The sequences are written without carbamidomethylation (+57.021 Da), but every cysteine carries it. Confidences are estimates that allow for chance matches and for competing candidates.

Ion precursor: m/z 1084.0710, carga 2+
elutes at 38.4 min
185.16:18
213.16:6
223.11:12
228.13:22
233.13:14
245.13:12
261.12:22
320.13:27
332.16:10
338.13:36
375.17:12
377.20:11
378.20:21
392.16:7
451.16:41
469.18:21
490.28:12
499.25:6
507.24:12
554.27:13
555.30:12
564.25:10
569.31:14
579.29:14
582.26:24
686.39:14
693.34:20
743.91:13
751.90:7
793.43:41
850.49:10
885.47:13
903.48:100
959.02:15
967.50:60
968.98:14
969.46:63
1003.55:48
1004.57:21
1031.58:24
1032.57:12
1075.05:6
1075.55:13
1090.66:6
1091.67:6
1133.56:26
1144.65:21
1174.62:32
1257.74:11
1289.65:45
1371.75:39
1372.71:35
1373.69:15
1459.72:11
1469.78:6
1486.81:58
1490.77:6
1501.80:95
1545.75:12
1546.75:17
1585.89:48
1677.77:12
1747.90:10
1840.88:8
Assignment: SYSMIVN(deam)NLLKPISVEGSSK
ID confidence: 60%
Runners-up: SYSMIVNN(deam)LLKPISVEGSSK 40%
Too few site-determining ions to place the modification firmly.
Protein: Calcyclin-binding protein (CACYBP, Q9HB71) | Neutral mass: 2166.127 Da
Labelled peaks, taking the likeliest candidate:
185.16:18 [internal IV-CO]
213.16:6 [internal IV]
223.11:12 [a2]
228.13:22 [internal NL]
233.13:14 [n/a]
245.13:12 [internal MI]
261.12:22 [n/a]
320.13:27 [b3-H2O]
332.16:10 [internal SMI]
338.13:36 [b3]
375.17:12 [n/a]
377.20:11 [n/a]
378.20:21 [y4]
392.16:7 [n/a]
451.16:41 [b4-H2O]
469.18:21 [b4]
490.28:12 [n/a]
499.25:6 [n/a]
507.24:12 [y5]
554.27:13 [a5]
555.30:12 [n/a]
564.25:10 [b5-H2O]
569.31:14 [n/a]
579.29:14 [n/a]
582.26:24 [b5]
686.39:14 [y13 2+]
693.34:20 [y7]
743.91:13 [y14 2+]
751.90:7 [n/a]
793.43:41 [y15 2+]
850.49:10 [n/a]
885.47:13 [y9-H2O]
903.48:100 [y9]
959.02:15 [y18 2+]
967.50:60 [b18 2+]
968.98:14 [n/a]
969.46:63 [n/a]
1003.55:48 [n/a]
1004.57:21 [n/a]
1031.58:24 [y10]
1032.57:12 [n/a]
1075.05:6 [prec-H2O 2+]
1075.55:13 [prec-NH3 2+]
1090.66:6 [n/a]
1091.67:6 [n/a]
1133.56:26 [n/a]
1144.65:21 [y11]
1174.62:32 [n/a]
1257.74:11 [y12]
1289.65:45 [n/a]
1371.75:39 [n/a]
1372.71:35 [n/a]
1373.69:15 [n/a]
1459.72:11 [n/a]
1469.78:6 [y14-NH3]
1486.81:58 [y14]
1490.77:6 [n/a]
1501.80:95 [n/a]
1545.75:12 [n/a]
1546.75:17 [n/a]
1585.89:48 [y15]
1677.77:12 [n/a]
1747.90:10 [n/a]
1840.88:8 [n/a]

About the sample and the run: Species sampled: Homo sapiens. Sample details: run type: fraction series; strain: Hep3B; material: cells; health: hepatocellular carcinoma; method: Q Exactive, data-dependent LC-MS/MS; fraction: fraction 11. Fragmentation = HCD.